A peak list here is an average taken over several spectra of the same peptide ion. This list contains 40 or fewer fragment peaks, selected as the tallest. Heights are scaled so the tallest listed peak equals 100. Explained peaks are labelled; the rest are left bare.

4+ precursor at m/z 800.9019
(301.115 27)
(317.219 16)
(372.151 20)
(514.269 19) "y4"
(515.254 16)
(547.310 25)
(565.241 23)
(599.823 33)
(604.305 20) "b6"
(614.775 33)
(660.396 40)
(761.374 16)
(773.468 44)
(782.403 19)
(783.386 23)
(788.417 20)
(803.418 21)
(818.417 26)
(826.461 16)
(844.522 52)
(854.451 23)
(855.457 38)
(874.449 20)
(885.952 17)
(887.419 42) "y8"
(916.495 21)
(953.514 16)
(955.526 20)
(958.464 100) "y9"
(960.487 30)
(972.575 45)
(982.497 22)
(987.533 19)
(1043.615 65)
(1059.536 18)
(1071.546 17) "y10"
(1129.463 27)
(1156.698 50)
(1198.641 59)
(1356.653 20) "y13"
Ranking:
#1 AFSQAVSGLN(+0.98)AAATNLDVIGNNIANSATYGFK (0.30)
#2 AFSQAVSGLNAAATN(+0.98)LDVIGNNIANSATYGFK (0.25)
#3 other (0.45)

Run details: Organism: Escherichia coli. Fragmentation: HCD.